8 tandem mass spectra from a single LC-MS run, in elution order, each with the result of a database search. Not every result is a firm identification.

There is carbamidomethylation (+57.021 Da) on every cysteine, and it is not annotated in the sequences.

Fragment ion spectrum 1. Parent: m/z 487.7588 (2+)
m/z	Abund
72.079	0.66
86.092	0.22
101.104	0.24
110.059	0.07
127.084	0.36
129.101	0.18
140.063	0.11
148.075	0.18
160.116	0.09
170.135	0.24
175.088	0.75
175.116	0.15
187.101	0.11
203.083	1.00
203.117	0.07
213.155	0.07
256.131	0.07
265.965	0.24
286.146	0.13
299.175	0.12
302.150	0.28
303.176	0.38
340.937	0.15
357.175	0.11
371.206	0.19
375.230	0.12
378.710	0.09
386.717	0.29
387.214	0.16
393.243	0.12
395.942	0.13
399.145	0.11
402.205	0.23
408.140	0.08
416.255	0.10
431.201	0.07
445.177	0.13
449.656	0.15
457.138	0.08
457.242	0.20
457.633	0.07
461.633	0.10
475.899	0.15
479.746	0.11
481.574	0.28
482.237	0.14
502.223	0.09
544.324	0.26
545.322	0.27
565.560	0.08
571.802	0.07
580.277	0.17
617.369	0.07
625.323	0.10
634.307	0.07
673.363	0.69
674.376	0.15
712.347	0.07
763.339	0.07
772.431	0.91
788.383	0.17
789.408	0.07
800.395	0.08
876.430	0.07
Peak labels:
72.08 imm. V
175.09 a2
175.12 y1
203.08 b2
286.15 y2-NH3
302.15 b3
303.18 y2
357.18 int VEQ
386.72 y6^2+
416.26 y3
431.20 b4
544.32 y4
673.36 y5
772.43 y6
800.40 b7
What it could be:
1) AMVEQLQR, 99%

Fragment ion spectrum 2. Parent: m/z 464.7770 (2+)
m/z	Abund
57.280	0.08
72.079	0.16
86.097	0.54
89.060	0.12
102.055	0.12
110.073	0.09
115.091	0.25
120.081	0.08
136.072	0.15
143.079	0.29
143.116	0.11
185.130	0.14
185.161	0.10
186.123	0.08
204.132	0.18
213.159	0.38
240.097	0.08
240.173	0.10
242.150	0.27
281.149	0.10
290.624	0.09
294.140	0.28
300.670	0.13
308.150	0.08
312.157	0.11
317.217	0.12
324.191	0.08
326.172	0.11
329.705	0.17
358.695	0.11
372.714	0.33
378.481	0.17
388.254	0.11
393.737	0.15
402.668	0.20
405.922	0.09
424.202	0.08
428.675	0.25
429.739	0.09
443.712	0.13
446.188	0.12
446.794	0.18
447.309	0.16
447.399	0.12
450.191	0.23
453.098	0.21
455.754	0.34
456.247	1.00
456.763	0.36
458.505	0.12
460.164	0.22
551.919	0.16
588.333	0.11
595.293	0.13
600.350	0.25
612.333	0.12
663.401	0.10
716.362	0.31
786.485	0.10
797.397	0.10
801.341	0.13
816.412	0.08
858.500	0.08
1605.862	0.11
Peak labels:
72.08 imm. V
86.10 imm. L/I
102.06 imm. E
186.12 y2-H2O
204.13 y2
317.22 y3
393.74 y7^2+
612.33 b6
What it could be:
1) AAEQVILGK, 90%

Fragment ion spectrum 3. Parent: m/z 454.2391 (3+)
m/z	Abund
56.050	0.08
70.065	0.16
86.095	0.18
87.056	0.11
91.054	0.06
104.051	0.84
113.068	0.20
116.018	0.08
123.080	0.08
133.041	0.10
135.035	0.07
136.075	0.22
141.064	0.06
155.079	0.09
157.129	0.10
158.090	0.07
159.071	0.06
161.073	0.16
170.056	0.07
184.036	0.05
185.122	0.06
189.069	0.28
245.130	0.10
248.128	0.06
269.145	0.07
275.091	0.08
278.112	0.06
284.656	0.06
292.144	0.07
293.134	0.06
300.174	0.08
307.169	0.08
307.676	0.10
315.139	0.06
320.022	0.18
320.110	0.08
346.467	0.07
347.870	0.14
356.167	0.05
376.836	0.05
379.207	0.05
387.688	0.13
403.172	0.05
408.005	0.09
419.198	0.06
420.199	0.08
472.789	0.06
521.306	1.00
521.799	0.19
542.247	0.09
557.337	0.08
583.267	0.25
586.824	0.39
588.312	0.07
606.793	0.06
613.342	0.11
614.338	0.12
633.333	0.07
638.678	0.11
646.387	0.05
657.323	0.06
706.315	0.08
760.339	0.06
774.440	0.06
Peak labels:
70.07 imm. P
86.10 imm. L/I
104.05 imm. M
158.09 y1-NH3
161.07 a2
189.07 b2
320.11 b3
521.31 y9^2+
586.82 y10^2+
646.39 y5
774.44 y6
What it could be:
1) GMMPGIQETLKR, 90%

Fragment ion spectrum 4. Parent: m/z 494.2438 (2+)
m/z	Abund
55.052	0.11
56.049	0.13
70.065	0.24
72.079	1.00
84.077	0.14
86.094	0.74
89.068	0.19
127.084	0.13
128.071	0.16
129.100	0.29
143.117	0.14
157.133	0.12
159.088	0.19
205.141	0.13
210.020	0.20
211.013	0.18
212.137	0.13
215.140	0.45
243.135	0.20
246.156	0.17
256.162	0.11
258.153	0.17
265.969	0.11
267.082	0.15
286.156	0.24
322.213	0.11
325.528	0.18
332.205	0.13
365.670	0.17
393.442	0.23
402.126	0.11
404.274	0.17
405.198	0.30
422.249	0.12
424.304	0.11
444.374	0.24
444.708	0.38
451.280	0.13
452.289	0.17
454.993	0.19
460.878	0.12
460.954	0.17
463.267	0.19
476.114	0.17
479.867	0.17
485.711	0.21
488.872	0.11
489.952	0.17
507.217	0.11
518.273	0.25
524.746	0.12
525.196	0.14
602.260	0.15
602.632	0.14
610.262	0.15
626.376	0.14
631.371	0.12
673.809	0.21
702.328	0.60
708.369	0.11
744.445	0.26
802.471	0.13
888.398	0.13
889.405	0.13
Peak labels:
72.08 imm. V
286.16 b2
444.71 y6^2+
702.33 y5
888.40 y6
889.41 y6 iso1
What it could be:
1) VWNMYFK, 60%

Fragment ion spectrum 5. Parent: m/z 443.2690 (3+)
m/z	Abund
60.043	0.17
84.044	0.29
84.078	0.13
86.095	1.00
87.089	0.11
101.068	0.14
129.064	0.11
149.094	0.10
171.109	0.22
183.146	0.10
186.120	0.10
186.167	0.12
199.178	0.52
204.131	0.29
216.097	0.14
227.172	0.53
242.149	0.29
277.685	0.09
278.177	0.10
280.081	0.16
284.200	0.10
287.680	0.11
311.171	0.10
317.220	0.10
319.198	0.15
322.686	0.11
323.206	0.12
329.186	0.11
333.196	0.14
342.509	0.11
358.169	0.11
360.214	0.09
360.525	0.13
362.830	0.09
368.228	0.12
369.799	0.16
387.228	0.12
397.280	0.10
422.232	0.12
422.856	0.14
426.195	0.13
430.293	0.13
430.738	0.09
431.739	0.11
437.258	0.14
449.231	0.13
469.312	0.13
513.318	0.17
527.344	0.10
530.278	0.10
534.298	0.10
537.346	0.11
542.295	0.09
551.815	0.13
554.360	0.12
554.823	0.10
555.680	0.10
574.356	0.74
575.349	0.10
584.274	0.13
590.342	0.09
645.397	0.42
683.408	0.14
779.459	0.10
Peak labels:
84.04 imm. Q-NH3
86.10 imm. L/I
129.06 int AG
199.18 a2
204.13 y2
216.10 int SQ
227.17 b2
242.15 int VAA
287.68 y6^2+
317.22 y3
323.21 y7^2+
358.17 int AASQ
387.23 y8^2+
397.28 b4
422.23 y9-NH3^2+
430.74 y9^2+
437.26 p-H2O^3+
537.35 b6-H2O
574.36 y6
645.40 y7
683.41 b7
What it could be:
1) LLVAASQAGSLIGK, 99%

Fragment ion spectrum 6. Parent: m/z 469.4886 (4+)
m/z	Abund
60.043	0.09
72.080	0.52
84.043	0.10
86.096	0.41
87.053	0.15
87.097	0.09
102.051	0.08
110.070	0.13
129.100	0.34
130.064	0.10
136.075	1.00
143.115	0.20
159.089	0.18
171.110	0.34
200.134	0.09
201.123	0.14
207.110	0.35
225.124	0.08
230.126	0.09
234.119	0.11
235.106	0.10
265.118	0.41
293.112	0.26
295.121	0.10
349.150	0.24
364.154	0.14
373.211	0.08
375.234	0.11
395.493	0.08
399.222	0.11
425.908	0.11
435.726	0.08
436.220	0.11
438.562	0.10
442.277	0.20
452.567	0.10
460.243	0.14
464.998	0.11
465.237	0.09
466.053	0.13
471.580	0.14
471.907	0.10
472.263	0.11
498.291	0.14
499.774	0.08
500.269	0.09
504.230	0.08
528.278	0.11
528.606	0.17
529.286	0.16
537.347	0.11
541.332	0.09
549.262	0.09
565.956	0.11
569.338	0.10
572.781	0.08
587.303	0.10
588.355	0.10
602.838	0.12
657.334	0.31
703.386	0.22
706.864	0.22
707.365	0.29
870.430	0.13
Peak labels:
72.08 imm. V
110.07 imm. H
136.08 imm. Y
159.09 imm. W
230.13 y3^2+
265.12 a2
293.11 b2
364.15 b3
399.22 int EAVV
435.73 y6^2+
438.56 y9^3+
465.24 p-NH3^4+
471.58 y10^3+
499.77 y7^2+
528.28 y12^3+
587.30 y4
657.33 y9^2+
706.86 y10^2+
707.37 y10^2+ iso1
870.43 y6
What it could be:
1) YEAVVWEKPWQHFR, 99%

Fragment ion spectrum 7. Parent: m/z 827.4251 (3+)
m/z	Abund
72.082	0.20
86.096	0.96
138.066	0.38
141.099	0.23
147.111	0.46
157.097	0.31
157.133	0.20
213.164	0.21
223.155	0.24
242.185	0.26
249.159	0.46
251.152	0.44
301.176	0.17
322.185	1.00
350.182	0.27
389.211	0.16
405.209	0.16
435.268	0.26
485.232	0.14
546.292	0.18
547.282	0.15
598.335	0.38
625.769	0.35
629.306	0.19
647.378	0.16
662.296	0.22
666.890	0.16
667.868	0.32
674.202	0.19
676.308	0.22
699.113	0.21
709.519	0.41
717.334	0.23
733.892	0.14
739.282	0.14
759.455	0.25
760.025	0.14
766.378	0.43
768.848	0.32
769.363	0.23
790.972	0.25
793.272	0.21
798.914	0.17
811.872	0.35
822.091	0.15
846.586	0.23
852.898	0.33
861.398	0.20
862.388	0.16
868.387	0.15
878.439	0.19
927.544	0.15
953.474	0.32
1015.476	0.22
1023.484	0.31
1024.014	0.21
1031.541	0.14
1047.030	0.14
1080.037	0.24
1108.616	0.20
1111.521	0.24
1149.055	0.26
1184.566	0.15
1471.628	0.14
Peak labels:
72.08 imm. V
86.10 imm. L/I
147.11 y1
157.13 a2
242.19 y2-H2O
322.19 b3
435.27 b4
546.29 y10-NH3^2+
598.34 b5
629.31 b11^2+
667.87 y12-NH3^2+
733.89 y13^2+
759.46 y7
811.87 b14^2+
852.90 b15-NH3^2+
861.40 b15^2+
927.54 y9-H2O
1023.48 y18^2+
1080.04 y19^2+
1108.62 y10
What it could be:
1) LAHLYETGEDKDYSVLASVELK, 90%

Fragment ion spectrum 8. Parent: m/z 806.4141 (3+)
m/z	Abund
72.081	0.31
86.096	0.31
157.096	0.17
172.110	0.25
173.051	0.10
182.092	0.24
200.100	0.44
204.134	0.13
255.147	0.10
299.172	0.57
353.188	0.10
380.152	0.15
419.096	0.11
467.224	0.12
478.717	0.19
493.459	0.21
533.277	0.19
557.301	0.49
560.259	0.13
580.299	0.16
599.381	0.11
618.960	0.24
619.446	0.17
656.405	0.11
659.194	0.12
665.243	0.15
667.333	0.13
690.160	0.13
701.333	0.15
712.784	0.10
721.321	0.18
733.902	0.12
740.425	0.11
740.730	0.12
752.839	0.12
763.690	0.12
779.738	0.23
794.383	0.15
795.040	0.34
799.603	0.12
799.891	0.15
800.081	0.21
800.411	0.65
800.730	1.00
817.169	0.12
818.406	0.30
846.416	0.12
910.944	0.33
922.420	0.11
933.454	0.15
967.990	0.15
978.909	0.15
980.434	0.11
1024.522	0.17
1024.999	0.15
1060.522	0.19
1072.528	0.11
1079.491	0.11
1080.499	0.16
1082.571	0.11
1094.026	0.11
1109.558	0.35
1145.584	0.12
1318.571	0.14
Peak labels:
72.08 imm. V
86.10 imm. L/I
172.11 a2
182.09 b2-H2O
200.10 b2
299.17 b3
353.19 b4-NH3
467.22 b5-NH3
557.30 y5
580.30 b6-NH3
752.84 y13-NH3^2+
800.41 p-H2O^3+
800.73 p-NH3^3+
910.94 y15^2+
1024.52 y17^2+
1109.56 y19^2+
What it could be:
1) QAVANLWIEVEAHHFDPNAQK, 90%

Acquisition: Sample from Morus alba. Conditions of this sample: material: suspension culture cells; extract: total protein, phenol extraction, tryptic digest; time: 24 h. Cleaved with trypsin. Run on 6550 iFunnel Q-TOF LC/MS, fragmented with CID.